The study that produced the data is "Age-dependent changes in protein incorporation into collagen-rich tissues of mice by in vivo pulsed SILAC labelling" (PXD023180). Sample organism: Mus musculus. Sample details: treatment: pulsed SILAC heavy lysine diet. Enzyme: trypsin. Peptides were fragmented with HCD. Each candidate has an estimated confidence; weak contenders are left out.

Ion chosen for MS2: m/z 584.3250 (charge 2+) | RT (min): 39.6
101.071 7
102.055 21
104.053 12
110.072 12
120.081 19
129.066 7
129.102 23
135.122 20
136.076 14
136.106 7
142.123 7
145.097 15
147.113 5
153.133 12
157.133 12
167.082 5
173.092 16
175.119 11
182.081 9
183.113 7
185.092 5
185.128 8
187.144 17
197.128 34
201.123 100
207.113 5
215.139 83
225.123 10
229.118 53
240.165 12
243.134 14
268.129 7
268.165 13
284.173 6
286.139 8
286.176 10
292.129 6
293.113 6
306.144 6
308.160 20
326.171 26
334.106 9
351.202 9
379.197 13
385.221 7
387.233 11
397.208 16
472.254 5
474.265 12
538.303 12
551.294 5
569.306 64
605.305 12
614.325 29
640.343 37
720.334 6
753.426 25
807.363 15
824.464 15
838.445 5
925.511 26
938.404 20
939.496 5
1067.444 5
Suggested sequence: EITALAPSTMK(+6)
Confidence: very high
Mods: a heavy SILAC label on K11 | Elemental formula: C44[13C]6H88N12O17S | Share of listed intensity explained: 43%
Fragment annotation:
* 153.133 = y1
* 284.173 = y2
* 385.221 = y3
* 472.254 = y4
* 569.306 = y5
* 640.343 = y6
* 753.426 = y7
* 824.464 = y8
* 925.511 = y9
* 243.134 = b2
* 135.122 = y1-H2O
* 136.106 = y1-NH3
* 551.294 = y5-H2O
* 225.123 = b2-H2O
* 326.171 = b3-H2O
* 397.208 = b4-H2O
* 102.055 = a1
* 215.139 = a2
* 268.129 = int. PST-H2O
* 268.165 = int. ITA-H2O
* 286.139 = int. PST
* 286.176 = int. ITA
* 104.053 = Imm-M